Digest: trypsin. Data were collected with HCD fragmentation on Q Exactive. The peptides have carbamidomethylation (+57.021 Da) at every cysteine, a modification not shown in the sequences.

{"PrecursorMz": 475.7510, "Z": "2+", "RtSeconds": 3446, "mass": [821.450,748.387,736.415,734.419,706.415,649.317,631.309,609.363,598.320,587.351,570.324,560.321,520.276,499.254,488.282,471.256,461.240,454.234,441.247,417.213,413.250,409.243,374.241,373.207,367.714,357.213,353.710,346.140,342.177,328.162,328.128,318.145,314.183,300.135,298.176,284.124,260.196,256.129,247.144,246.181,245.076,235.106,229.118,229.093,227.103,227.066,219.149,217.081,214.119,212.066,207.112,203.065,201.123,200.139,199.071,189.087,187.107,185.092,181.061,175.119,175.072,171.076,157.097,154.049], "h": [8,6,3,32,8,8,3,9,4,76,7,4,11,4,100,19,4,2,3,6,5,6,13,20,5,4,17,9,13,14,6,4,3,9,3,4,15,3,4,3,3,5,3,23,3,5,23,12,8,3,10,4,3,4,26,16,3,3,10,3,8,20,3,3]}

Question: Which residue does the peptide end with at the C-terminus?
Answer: Lysine, K.

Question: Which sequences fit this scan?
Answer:
- ESFVNNIK (0.99)

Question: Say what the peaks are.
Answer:
260.196  y2
374.241  y3
488.282  y4
587.351  y5
734.419  y6
367.714  y6^2
821.450  y7
217.081  b2
357.213  y3-17
471.256  y4-17
570.324  y5-17
199.071  b2-18
346.140  b3-18
189.087  a2
207.112  internal SF-28
214.119  internal VN
219.149  internal FV-28
229.093  internal NN
235.106  internal SF
247.144  internal FV
328.162  internal VNN
342.177  internal NNI
441.247  internal VNNI

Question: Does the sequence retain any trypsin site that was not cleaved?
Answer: No missed cleavages.

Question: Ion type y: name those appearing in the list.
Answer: y2, y3, y4, y5, y6 and y7.

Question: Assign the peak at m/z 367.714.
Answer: The peak at m/z 367.714 comes from y6^2, that is, the last 6 residues (FVNNIK), charge 2+.